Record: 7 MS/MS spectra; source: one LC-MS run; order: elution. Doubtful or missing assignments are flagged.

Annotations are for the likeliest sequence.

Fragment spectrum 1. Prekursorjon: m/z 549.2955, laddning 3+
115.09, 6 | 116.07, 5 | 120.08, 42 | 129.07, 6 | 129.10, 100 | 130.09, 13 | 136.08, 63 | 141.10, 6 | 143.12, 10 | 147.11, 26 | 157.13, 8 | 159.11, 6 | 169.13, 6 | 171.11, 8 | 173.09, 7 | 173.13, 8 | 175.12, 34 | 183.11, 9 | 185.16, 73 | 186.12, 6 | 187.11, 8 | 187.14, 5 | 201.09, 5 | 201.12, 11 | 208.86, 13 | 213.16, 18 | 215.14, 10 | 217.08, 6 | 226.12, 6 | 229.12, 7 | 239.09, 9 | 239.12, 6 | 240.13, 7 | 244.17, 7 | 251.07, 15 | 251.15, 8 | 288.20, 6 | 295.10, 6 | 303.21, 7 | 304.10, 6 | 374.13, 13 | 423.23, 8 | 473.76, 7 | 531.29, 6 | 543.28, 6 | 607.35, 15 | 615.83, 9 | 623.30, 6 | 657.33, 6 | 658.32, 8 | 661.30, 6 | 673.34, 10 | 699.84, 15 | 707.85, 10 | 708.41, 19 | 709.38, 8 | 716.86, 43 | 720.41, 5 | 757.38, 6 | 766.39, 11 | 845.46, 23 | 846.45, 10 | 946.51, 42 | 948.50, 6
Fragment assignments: a2 185.16, imm(Y) 136.08, y13^2 716.86, y8 946.51, y1 175.12, y7 845.46, y6 708.41, b2 213.16, y5 607.35, SDNG internal 374.13, y14^2 766.39, GI-28 internal 143.12, y13-18^2 707.85, IT internal 215.14, y12^2 673.34, y11^2 615.83, GI internal 171.11, y7^2 423.23, VS internal 187.11, y8^2 473.76, y14-18^2 757.38, VS-28 internal 159.11, p-17^3 543.28, IT-28 internal 187.14
Peptide call: IVSDNGITHTYVVAR picked at isotope +1 (0.99)
Modifications: none
Precursor neutral mass: 1644.865 Da (M+1 peak)

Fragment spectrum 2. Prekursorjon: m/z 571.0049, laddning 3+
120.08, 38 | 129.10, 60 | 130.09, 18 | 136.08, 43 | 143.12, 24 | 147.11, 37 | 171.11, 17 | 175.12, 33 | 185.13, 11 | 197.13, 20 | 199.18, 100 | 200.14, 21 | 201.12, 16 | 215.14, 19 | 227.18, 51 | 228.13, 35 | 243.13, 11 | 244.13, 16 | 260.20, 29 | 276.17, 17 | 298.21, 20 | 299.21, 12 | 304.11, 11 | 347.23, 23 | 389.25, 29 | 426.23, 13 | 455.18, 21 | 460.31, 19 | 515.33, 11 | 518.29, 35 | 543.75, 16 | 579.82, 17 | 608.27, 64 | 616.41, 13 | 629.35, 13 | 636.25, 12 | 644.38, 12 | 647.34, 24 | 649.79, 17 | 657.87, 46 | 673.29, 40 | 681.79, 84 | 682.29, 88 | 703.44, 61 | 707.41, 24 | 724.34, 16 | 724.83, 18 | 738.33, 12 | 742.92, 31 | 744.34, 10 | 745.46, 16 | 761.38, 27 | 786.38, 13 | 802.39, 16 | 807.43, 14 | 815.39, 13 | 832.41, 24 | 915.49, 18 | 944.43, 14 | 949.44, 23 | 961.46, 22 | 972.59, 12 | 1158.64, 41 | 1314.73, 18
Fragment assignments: nothing assigned
Peptide call: no reliable match
Precursor neutral mass: 1709.993 Da

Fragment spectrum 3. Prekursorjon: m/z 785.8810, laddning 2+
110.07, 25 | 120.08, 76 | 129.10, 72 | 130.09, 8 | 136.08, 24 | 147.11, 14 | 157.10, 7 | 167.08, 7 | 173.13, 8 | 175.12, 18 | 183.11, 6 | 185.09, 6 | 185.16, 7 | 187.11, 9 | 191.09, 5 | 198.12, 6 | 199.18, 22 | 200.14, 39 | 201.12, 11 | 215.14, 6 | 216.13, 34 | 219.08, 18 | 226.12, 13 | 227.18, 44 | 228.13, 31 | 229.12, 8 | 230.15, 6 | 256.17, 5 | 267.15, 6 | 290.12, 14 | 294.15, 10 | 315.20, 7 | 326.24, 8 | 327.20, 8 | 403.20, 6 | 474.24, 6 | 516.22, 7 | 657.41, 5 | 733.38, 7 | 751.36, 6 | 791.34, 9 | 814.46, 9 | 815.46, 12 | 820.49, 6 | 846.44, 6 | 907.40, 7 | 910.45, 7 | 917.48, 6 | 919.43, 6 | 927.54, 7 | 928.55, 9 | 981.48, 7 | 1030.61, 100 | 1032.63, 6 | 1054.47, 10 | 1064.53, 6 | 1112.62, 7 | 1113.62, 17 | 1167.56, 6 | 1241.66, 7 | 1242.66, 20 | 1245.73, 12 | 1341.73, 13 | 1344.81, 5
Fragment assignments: imm(F) 120.08, y1-18 129.10, y2-18 216.13, b2 219.08, b3 290.12, y1 147.11, b3-64 226.12, y9 1054.47, y1-17 130.09, y8 907.40, y10 1167.56, b4 403.20, AAL internal 256.17, a2 191.09
Peptide call: M[+15.9949]AALLFSVDEENSK picked at isotope +1 (0.85)
Modifications: oxidation on M1
Precursor neutral mass: 1569.747 Da (M+1 peak)

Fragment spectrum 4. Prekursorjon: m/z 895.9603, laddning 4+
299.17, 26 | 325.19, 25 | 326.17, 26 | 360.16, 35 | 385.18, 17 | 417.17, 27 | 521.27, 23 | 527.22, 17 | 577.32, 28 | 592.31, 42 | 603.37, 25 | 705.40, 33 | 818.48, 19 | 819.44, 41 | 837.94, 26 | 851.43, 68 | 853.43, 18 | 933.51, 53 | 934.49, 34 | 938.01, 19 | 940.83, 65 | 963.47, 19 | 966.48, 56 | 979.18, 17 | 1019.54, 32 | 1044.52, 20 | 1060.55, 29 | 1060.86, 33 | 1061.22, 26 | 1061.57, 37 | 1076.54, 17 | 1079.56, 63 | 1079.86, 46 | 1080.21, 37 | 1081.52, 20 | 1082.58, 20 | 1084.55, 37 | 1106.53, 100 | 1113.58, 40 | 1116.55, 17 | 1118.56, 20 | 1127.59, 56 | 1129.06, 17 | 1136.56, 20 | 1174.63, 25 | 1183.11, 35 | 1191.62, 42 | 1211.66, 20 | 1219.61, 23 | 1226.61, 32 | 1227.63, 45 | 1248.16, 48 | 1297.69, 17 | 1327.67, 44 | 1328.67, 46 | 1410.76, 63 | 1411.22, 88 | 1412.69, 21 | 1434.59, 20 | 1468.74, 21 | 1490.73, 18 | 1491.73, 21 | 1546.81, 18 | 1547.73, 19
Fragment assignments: y25^3 940.83, y29^3 1079.56, y20^2 1127.59, y9 933.51, y22^2 1248.16, y21^2 1191.62, y6 592.31, y10 1061.57, y21-17^2 1183.11, PFD internal 360.16, y7 705.40, y18^2 1019.54, y28^3 1060.55, y15^2 837.94, b3-17 326.17, b3-18 325.19, y5 521.27, b13 1412.69, y20-18^2 1118.56, y17^2 938.01, y8 818.48, y14 1546.81, y23^2 1297.69, y26^3 979.18
Peptide call: ITQGPFDPEVIQSEYSIKDQEIKDILATSASR picked at isotope +2 (0.95)
Modifications: none
Precursor neutral mass: 3579.812 Da (M+2 peak)

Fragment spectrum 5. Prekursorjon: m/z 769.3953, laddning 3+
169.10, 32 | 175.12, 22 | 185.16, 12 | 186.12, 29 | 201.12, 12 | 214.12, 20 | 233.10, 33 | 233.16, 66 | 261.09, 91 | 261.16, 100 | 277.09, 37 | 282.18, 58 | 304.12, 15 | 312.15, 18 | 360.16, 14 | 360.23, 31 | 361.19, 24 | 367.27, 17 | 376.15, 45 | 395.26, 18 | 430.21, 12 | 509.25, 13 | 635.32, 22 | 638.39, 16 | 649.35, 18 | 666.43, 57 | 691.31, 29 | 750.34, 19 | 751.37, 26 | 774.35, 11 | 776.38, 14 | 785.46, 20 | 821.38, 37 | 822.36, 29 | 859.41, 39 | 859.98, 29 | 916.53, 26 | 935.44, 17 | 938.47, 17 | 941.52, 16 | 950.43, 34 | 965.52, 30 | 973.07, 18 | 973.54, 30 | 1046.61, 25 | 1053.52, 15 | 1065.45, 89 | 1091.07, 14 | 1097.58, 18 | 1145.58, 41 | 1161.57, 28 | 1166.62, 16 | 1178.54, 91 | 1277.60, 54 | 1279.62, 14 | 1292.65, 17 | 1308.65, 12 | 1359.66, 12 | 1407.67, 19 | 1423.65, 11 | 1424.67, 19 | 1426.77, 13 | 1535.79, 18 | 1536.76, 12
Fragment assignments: b3 376.15, y9 1145.58, b2 277.09, y16^2 965.52, y6 822.36, y5 691.31, y1 175.12, y11 1407.67, b3-64 312.15, y12 1535.79, y7 935.44, y10 1292.65
Peptide call: M[+15.9949]EVPALIKDFPLLMSHYER picked at isotope +1 (0.95)
Modifications: oxidation on M1
Precursor neutral mass: 2305.164 Da (M+1 peak)

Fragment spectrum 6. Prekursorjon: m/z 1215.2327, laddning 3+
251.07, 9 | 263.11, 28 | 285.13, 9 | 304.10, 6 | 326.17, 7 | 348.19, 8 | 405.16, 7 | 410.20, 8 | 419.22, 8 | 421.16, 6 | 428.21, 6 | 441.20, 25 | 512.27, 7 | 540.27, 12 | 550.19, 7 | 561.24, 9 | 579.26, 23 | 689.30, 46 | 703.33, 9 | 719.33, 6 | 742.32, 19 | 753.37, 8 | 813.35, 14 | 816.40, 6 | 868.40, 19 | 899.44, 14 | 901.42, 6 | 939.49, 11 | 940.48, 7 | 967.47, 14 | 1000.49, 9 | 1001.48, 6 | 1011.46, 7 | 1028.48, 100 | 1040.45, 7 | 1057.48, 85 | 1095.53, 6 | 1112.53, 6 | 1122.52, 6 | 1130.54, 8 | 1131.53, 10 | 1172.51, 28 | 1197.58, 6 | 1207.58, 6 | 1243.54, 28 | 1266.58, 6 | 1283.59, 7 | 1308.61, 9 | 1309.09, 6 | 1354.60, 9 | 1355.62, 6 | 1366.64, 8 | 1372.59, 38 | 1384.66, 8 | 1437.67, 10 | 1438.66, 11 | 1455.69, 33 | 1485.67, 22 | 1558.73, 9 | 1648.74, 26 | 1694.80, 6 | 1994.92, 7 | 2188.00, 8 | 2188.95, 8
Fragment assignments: b8 1028.48, y9 1057.48, b5 689.30, y12 1372.59, b13 1455.69, y11 1243.54, y10 1172.51, y14 1648.74, PIDD internal 441.20, y5 579.26, y13 1485.67, y6 742.32, b7 899.44, y7 813.35, PIDDV internal 540.27, b13-17 1438.66, b13-18 1437.67, a8 1000.49, y12-18 1354.60, PIDDVY internal 703.33, b4 561.24, b2 285.13, b12 1384.66, y4 419.22, y19 2188.00, y3 348.19, b12-18 1366.64, b18 1994.92, y9-17 1040.45, b11 1283.59, PID internal 326.17, b8-17 1011.46, b11-17 1266.58, PGTTA internal 428.21, b13-18^2 719.33
Peptide call: HFEFQPLEPGTTAPIDDVYIEADPFAYC[+57.0215]ASNK picked at isotope +1 (0.99)
Modifications: carbamidomethylation on C28
Precursor neutral mass: 3642.676 Da (M+1 peak)

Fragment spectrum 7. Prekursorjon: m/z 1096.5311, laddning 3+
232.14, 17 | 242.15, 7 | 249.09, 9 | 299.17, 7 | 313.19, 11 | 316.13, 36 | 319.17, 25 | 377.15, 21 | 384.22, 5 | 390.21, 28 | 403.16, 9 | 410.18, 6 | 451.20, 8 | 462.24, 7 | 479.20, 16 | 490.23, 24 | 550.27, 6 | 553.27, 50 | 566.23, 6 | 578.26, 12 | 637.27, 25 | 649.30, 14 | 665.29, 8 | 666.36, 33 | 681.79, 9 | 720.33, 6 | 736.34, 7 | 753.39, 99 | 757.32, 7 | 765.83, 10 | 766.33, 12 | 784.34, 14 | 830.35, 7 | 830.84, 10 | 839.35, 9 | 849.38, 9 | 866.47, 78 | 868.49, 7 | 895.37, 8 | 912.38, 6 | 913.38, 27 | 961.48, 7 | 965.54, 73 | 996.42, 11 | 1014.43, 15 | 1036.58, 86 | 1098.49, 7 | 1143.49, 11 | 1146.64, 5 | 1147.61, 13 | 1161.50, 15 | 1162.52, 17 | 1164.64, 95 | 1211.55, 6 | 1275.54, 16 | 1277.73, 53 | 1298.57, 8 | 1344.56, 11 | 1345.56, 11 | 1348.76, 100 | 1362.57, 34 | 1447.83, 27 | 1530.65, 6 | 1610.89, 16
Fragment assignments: y13 1348.76, y7 753.39, y11 1164.64, y10 1036.58, y8 866.47, y9 965.54, y12 1277.73, y5 553.27, PAM[+15.9949] internal 316.13, b11 1362.57, y6 666.36, y4 390.21, y14 1447.83, b7 913.38, y3 319.17, b5 637.27, y2 232.14, y15 1610.89, PAM[+15.9949]Y internal 479.20, b10 1275.54, b9 1161.50, b8 1014.43, PAM[+15.9949]YVA internal 649.30, b6 784.34, y11-17 1147.61, PAM[+15.9949]YV internal 578.26, b11-18 isotope 1345.56, b11-18 1344.56, b9-18 1143.49, AIQ internal 313.19, b8-18 996.42, SPAM[+15.9949] internal 403.16, b7-18 895.37, QI internal 242.15, QAV internal 299.17, M[+15.9949]YV internal 410.18, b13 1530.65
Peptide call: M[+31.9898]TQIMFETFNSPAM[+15.9949]YVAIQAVLSLYASGR (0.70) or MTQIM[+31.9898]FETFNSPAM[+15.9949]YVAIQAVLSLYASGR (0.20)
Precursor neutral mass: 3286.571 Da

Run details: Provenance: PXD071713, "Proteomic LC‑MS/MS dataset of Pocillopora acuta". The origin of the sample is Pocillopora acuta. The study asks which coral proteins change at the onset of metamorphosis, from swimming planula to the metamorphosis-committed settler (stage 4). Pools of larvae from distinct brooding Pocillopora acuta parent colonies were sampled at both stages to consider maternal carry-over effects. Sample conditions: material: whole larvae (pool of 10); time: planula larva. The digest was prepared with trypsin. MS/MS on Q Exactive HF, fragmentation by HCD.